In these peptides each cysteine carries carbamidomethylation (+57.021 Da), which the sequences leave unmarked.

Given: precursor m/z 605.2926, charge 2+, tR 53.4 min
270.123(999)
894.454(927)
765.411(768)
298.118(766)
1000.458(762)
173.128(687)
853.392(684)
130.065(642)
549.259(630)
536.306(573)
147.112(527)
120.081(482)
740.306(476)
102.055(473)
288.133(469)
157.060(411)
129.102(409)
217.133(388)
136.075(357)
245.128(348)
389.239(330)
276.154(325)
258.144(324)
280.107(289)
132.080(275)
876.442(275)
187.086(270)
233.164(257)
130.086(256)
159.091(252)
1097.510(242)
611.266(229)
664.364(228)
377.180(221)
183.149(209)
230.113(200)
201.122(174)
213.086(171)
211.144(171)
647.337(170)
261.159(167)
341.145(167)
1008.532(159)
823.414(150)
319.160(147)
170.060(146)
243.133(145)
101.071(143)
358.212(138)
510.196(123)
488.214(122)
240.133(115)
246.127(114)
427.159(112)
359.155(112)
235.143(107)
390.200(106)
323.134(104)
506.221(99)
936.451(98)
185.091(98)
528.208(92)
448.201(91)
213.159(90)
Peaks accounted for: y1 +K (147.112), y2 +E (276.154), y3 +L (389.239), y4 +F (536.306), y5 +Q (664.364), y6 +T (765.411), y7 +E (894.454), y1-H2O (129.102), y1-NH3 (130.086), y2-H2O (258.144), y5-NH3 (647.337), y7-H2O (876.442), b2-H2O (298.118), b3-H2O (427.159), b4-H2O (528.208), a1 (102.055), a2 (288.133), int. ETQ-H2O (341.145), int. ETQ (359.155), int. TQF (377.180), int. FLE (390.200), int. ETQF (506.221), Q immonium (101.071), F immonium (120.081), W immonium (159.091)
Plausible peptides:
1. EWETQFLEK	very strong
Modified residues: none
Elemental formula: C56H80N12O18
Calculated monoisotopic mass: 1208.5714 Da
Matched intensity: 44%
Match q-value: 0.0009
Protein: Membrane-associated progesterone receptor component 1-like (LOC116289584, A0A6P8HII7)
Location: 143-151
Residues the ladder does not order: E1-W2
Another precursor seems to contribute: LPFIEYEGDK/2 at m/z 605.81, with b2 (211.144), y3 (319.160), b3 (358.212), y4 (448.201), y5 (611.266), y6 (740.306), y7 (853.392), y8 (1000.458), y9 (1097.510)

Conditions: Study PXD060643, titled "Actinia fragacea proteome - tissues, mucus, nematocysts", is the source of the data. Taxonomy: Actinia fragacea. Sample details: material: nematocysts; extract: SDT buffer protein extract, trypsin digest. Enzyme used for proteolysis: trypsin. The measurements were made on Q Exactive HF.